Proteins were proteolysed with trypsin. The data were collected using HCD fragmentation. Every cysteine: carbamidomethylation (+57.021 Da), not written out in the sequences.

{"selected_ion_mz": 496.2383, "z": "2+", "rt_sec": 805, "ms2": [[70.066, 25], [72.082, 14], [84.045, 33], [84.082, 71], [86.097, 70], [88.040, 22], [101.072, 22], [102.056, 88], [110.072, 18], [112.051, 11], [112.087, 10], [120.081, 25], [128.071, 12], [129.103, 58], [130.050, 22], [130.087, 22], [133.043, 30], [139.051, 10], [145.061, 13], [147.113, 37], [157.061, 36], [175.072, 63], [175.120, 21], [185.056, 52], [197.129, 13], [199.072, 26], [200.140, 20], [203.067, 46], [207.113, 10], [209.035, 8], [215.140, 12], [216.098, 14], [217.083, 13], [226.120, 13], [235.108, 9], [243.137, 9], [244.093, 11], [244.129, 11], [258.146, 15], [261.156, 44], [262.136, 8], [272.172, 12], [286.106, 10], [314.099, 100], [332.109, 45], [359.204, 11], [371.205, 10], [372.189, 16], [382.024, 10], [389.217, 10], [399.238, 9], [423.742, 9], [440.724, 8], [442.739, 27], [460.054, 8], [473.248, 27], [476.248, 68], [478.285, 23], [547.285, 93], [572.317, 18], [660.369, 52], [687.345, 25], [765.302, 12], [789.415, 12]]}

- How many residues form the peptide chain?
  9 residues long.

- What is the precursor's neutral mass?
  Subtract 1.00728 from the m/z and multiply the result by 2: 990.462 Da.

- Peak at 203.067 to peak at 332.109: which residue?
  Observed difference: 129.042. Matching residue: glutamate (E). Residue mass: 129.043.

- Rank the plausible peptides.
  DSELASQNK
Match confidence: 0.99

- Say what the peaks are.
  y1 (147.113); y2 (261.156); y3 (389.217); y4 (476.248); y5 (547.285); y6 (660.369); y7 (789.415); b2 (203.067); b3 (332.109); y1-H2O (129.103); y1-NH3 (130.087); y2-NH3 (244.129); y3-H2O (371.205); y3-NH3 (372.189); b2-H2O (185.056); b3-H2O (314.099); a1 (88.040); a2 (175.072); int SE-H2O (199.072); int EL-CO (215.140); int SQ (216.098); int SE (217.083); int EL (243.137); Imm-E-H2O (84.045); Imm-K-NH3 (84.082); Imm-L/I (86.097); Imm-Q (101.072); Imm-E (102.056)

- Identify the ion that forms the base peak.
  m/z 314.099, ion b3-H2O, the first 3 residues (DSE), charge 1+ after loss of water.

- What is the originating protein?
  Sister chromatid cohesion protein PDS5 homolog B (PDS5B, Q9NTI5), residues 304 to 312.

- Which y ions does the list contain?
  y1, y2, y3, y4, y5, y6 and y7.